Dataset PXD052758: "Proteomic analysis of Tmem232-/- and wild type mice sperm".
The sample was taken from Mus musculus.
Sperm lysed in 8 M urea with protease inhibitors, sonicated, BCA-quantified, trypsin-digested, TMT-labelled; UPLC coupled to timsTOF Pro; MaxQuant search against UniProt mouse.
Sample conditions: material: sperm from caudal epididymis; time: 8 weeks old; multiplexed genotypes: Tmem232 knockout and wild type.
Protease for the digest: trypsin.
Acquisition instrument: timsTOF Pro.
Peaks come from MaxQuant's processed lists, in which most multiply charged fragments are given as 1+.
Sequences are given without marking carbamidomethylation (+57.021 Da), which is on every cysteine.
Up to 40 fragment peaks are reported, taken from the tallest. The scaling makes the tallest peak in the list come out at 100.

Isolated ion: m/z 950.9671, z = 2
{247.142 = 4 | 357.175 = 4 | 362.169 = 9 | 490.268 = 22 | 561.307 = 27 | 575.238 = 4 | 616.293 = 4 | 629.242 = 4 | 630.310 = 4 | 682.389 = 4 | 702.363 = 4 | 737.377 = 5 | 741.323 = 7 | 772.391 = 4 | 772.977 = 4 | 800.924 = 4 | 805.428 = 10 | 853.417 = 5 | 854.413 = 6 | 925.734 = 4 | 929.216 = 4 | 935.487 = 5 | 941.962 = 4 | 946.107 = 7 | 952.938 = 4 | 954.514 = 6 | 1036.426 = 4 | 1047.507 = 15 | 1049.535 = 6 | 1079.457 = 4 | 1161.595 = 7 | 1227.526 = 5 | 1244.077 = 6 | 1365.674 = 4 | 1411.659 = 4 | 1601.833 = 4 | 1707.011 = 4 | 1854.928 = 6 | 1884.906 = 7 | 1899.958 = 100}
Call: AGFSETFLNEMIAPVM(+15.99)K [0.90]
Mass error: +4.5 ppm; Intensity explained: 28%; Residues the ladder does not order: A1-F7, N9-E10, P14-K17
Assignments:
- internal LNE, 357.175
- y4, 490.268
- y5, 561.307
- b6-H2O, 575.238
- y7, 805.428
- b8, 853.417
- parent-H2O++, 941.962
- b10-NH3, 1079.457
- y10, 1161.595
- b11, 1227.526
- b13, 1411.659